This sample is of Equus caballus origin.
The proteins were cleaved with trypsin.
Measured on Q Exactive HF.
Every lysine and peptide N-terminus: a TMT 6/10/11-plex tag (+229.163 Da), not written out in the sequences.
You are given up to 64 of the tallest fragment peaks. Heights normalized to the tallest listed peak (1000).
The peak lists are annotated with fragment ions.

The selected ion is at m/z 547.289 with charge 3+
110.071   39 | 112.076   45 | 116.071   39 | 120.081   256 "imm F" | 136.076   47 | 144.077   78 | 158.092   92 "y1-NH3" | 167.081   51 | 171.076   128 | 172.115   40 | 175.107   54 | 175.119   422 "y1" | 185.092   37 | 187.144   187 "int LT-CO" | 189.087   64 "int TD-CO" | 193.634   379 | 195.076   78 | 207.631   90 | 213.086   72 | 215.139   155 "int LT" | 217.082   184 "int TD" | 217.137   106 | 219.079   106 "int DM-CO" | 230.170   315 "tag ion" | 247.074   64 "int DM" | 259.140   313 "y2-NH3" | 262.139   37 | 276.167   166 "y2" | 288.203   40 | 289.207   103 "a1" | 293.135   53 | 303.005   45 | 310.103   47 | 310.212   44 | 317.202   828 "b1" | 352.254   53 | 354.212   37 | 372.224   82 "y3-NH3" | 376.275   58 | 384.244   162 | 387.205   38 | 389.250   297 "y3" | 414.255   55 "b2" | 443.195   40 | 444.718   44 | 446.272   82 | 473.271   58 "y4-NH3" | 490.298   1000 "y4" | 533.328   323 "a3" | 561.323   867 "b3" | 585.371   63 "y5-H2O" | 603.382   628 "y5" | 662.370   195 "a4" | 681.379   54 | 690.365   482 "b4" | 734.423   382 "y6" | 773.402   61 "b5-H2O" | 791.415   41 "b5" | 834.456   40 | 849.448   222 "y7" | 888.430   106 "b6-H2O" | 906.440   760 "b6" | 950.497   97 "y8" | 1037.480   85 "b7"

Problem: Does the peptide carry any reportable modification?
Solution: No, none.

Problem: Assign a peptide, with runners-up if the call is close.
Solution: SPFETDMLTLTR (confidence 99%)

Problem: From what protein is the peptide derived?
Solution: Fructose-1,6-bisphosphatase isozyme 2 (FBP2, F6YTD3), residues 5 to 16 (other genes whose proteins hold it: 1).

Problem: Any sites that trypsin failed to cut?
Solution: Zero missed sites.

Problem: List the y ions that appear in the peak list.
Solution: y1, y2, y3, y4, y5, y6, y7 and y8.